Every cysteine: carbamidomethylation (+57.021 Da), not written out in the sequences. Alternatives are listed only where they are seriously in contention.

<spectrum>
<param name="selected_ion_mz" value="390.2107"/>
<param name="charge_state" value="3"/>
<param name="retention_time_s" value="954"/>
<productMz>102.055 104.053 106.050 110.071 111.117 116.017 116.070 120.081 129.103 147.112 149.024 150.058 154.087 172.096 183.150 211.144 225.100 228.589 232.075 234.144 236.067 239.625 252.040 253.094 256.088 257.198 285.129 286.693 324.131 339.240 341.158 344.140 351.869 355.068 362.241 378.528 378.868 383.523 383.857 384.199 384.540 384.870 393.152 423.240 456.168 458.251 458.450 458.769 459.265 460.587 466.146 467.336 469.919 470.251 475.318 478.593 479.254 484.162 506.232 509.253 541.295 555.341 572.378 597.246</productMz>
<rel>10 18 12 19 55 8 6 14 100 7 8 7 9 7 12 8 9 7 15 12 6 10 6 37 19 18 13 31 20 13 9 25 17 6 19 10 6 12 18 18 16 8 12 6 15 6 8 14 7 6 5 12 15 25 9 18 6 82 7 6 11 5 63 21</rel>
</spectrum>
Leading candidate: DHACIPIKKS 99%
Modifications: only the fixed ones
Elemental formula: C50H85N15O15S
Error: +2.8 ppm
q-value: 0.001
Protein match: Elongation factor 2 (EEF2, P13639)
Position in protein: 564-573
Annotated peaks:
- y1, 106.05
- y2, 234.14
- y3, 362.24
- y5, 572.38
- y5++, 286.69
- y8++, 458.77
- y9+++, 351.87
- b2, 253.09
- b3, 324.13
- b4, 484.16
- b5, 597.25
- a2, 225.10
- a4, 456.17
- int(PIK), 339.24
- int(PIKK), 467.34
- imm H, 110.07

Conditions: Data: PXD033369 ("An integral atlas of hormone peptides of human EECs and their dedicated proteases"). The sample analysed here came from Homo sapiens. Sample conditions: genotype: wild type. The samples were not digested with a protease. MS instrument: Orbitrap Exploris 480.